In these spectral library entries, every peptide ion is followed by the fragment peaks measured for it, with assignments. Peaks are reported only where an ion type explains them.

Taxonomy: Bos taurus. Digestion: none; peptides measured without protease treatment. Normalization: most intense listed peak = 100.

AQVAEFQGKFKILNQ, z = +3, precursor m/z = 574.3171
120.080: 6 = F immonium; 147.076: 4 = y1;
183.076: 11 = b2-NH3; 200.102: 25 = b2;
261.118: 7 = y2; 299.171: 4 = b3;
300.154: 3 = int. VAE; 373.213: 2 = y6-NH3^2;
374.202: 2 = y3; 676.370: 5 = y11^2;
947.562: 6 = y8; 1222.692: 11 = y10;
1422.769: 50 = y12; 1521.835: 100 = y13;
1631.888: 7 = y14-H2O; 1632.874: 25 = y14-NH3
Assignment confidence: 0.99

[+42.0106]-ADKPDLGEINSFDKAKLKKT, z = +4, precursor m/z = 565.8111
102.055: 4 = y1-H2O; 114.055: 3 = b1;
120.080: 2 = F immonium; 187.071: 3 = int. GE;
228.133: 1 = int. IN; 248.160: 4 = y2;
507.958: 1 = y13^3; 512.233: 2 = int. PDLGE;
569.254: 22 = b5; 631.367: 4 = y11-H2O^2;
682.337: 9 = b6; 739.360: 12 = b7;
816.563: 4 = y7; 840.408: 1 = a8;
846.487: 1 = y15^2; 850.391: 3 = b8-H2O;
868.402: 40 = b8; 944.019: 2 = y17-NH3^2;
963.469: 1 = b9-H2O; 981.482: 2 = b9;
1078.659: 5 = y9; 1165.691: 27 = y10;
1262.713: 15 = y11-NH3; 1279.734: 100 = y11;
1375.792: 3 = y12-NH3; 1392.818: 57 = y12;
1503.847: 8 = y13-H2O; 1521.857: 15 = y13;
1560.860: 6 = y14-H2O; 1578.881: 44 = y14;
1904.043: 29 = y17; 2147.167: 29 = y19
Assignment confidence: 0.99

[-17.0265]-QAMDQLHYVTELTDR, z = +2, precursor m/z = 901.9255
175.119: 2 = y1; 429.143: 1 = b4;
557.201: 3 = b5; 734.367: 3 = y6;
807.346: 4 = b7; 833.435: 4 = y7;
970.405: 2 = b8; 996.496: 8 = y8;
1069.470: 1 = b9; 1133.557: 11 = y9;
1246.632: 3 = y10; 1374.700: 1 = y11;
1489.716: 1 = y12; 1628.714: 1 = b14;
1802.832: 100 = precursor
Assignment confidence: 0.99